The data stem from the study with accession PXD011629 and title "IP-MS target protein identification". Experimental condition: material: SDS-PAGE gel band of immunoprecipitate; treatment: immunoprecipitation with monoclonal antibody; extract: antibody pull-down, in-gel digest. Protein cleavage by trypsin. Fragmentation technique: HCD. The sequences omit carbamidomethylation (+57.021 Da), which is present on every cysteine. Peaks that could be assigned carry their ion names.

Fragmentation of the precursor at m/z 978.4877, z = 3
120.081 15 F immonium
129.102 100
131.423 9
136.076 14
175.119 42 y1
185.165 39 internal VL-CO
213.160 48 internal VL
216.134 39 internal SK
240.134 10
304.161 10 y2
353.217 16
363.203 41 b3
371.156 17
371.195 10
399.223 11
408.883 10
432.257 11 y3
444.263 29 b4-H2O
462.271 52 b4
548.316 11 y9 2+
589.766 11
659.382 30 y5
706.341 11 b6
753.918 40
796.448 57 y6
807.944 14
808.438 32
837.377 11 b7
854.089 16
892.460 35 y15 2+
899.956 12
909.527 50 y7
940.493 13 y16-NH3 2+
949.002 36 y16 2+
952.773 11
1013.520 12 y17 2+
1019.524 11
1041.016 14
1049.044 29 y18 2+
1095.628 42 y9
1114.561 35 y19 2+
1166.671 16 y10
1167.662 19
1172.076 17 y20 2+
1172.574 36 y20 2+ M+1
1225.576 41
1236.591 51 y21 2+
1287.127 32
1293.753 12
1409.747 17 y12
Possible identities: {"FSKVEDMAELTCLNEASVLHNLKER": "99%"}
Mods: only the fixed ones
Bonds covered: 17 of 24